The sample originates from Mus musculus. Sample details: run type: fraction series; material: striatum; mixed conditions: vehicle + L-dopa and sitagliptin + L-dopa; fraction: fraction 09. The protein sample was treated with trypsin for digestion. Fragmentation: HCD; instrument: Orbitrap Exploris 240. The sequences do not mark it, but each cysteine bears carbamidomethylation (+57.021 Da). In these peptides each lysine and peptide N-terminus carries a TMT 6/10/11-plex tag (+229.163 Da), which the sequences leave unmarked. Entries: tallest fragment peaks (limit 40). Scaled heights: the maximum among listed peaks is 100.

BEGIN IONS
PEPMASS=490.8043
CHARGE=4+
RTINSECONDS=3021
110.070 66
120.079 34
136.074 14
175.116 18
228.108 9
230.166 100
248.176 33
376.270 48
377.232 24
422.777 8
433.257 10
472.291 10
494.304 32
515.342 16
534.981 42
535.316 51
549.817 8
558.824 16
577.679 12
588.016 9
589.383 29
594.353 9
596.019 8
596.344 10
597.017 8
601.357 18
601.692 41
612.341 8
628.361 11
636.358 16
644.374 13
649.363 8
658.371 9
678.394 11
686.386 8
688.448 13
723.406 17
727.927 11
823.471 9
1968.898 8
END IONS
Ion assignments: y1 +K = 376.270, y7++ = 494.304, y8++ +E = 558.824, b1 +F = 377.232, b3 +IV = 589.383, b4 +V = 688.448, b5++ +R = 422.777, b10++ = 658.371, y2-NH3 = 515.342, y8-H2O++ = 549.817, y9-NH3++ = 628.361, b10-H2O++ = 649.363, internal PSGTLR = 612.341, Imm-F = 120.079, cleaved tag = 230.166
Proposed sequence: FIVVREPSGTLRK
Est. probability: 90%
Modifications: only the fixed ones | Formula: C84[13C]8H156N22[15N]2O22 | Mass error: -7.9 ppm | Intensity explained: 44% | Backbone bonds with an ion: 7 of 12 | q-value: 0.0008 | Source protein: Small ribosomal subunit protein mS22 (Mrps22, Q9CXW2) | Location: 170-182 | Protein's organism: Mus musculus | Order not fixed by the main ion series: I2-V3, P7-T10, L11-R12